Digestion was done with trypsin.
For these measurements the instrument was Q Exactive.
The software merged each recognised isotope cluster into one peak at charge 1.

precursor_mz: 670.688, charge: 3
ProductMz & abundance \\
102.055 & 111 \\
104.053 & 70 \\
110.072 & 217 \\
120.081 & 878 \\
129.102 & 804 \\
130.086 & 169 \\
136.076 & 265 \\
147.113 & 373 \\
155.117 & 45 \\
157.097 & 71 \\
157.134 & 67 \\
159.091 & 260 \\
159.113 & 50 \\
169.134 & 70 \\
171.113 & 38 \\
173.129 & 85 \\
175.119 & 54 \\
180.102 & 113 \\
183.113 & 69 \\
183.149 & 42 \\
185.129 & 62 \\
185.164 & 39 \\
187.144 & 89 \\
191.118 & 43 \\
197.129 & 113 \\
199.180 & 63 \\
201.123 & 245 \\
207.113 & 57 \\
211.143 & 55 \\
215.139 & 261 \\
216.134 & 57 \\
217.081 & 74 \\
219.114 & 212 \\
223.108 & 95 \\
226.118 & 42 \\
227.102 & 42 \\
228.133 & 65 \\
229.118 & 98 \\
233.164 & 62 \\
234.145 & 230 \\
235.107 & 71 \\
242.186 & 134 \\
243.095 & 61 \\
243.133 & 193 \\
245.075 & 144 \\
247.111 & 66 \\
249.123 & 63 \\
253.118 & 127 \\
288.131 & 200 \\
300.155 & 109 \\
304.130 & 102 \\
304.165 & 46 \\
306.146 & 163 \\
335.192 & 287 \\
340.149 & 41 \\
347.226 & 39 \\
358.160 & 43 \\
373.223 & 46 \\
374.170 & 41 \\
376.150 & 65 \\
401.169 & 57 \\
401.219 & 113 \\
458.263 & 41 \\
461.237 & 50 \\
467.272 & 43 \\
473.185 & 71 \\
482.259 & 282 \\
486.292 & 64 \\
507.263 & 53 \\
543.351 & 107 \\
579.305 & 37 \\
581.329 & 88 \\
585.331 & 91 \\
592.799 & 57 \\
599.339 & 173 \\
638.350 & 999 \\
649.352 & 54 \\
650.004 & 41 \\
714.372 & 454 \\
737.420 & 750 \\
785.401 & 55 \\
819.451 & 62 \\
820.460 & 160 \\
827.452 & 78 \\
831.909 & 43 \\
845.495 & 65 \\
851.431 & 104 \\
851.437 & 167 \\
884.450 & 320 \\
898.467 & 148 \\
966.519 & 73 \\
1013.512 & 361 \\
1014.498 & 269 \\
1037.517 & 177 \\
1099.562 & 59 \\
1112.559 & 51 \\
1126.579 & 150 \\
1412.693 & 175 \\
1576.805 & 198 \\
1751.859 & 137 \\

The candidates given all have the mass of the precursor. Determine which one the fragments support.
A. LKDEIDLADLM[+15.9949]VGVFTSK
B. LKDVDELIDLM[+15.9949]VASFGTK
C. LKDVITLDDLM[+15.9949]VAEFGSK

The answer is LKDEIDLADLM[+15.9949]VGVFTSK, option A. Matched b and y ion counts: 15 for A, 2 for B and 3 for C.

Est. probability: 0.99
Assigned peaks: [(638.350, "y6"), (120.081, "immonium F"), (129.102, "y1-H2O"), (737.420, "y7"), (714.372, "b6"), (147.113, "y1"), (1013.512, "b9"), (884.450, "y8"), (335.192, "y3"), (482.259, "y4"), (215.139, "int EI-CO"), (201.123, "int ID-CO"), (234.145, "y2"), (219.114, "int M[+15.9949]V-CO"), (243.133, "int EI"), (1412.693, "b13-NH3"), (599.339, "b5"), (130.086, "y1-NH3"), (820.460, "y8-CH4SO"), (245.075, "int DE"), (1751.859, "y16-NH3"), (242.186, "b2"), (102.055, "immonium E"), (300.155, "int DLA"), (304.130, "int M[+15.9949]VG"), (229.118, "int ID"), (581.329, "y5"), (827.452, "b7"), (217.081, "int DE-CO"), (473.185, "int DEID"), (157.097, "int VG"), (104.053, "immonium M"), (157.134, "int LA-CO"), (247.111, "int M[+15.9949]V"), (376.150, "int DLM[+15.9949]"), (249.123, "int FT"), (185.129, "int LA"), (216.134, "y2-H2O"), (649.352, "p-CH4SO^3"), (507.263, "b9^2"), (1112.559, "y10"), (304.165, "int GVF"), (358.160, "int DEI"), (340.149, "int DEI-H2O")]